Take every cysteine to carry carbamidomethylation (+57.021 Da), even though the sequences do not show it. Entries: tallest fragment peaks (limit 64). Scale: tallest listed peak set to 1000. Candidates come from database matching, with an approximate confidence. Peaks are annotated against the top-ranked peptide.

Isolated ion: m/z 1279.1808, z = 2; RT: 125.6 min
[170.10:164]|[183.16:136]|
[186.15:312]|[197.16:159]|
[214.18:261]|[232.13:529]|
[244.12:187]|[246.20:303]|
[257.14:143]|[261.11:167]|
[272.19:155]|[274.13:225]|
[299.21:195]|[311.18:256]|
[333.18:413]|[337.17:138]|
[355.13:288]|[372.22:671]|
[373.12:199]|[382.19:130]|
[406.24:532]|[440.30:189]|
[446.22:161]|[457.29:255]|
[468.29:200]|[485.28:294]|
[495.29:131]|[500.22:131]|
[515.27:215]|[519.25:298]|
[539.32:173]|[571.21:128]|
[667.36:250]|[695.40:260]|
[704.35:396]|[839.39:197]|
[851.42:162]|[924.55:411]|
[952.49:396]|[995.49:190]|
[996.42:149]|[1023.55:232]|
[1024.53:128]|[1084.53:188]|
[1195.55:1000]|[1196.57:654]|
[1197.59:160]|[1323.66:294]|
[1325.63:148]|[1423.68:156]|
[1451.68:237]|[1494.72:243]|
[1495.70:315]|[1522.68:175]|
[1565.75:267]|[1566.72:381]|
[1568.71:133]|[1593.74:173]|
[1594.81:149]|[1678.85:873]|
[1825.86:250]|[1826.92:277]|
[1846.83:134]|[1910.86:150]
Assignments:
b13: 1195.55
b4: 372.22
b13 13C: 1196.57
y3: 406.24
a10: 924.55
y6: 704.35
b10: 952.49
y2: 246.20
y4: 519.25
b5: 485.28
b14: 1323.66
b4-NH3: 355.13
b7: 695.40
a5: 457.29
a7: 667.36
b15: 1451.68
b11: 1023.55
b5-NH3: 468.29
b4 13C: 373.12
b9: 839.39
a11: 995.49
y21-H2O 2+: 1084.53
b16: 1522.68
b17: 1593.74
y7: 851.42
b20: 1910.86
b17 13C: 1594.81
b11 13C: 1024.53
Hits:
  GGTRIPISGIAGDQQAALFGQLCVK | 0.99
Share of listed intensity explained: 51%
Bond coverage: 17 of 24
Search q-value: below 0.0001
Observed mass: 2556.347 Da

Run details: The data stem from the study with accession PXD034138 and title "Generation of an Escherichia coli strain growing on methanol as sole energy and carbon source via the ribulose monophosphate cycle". Species of origin: Escherichia coli. Sample details: material: cells. The proteins underwent trypsin digestion. The data come from Orbitrap Fusion Lumos. Fragment masses are of low resolution, good to about 0.5 m/z.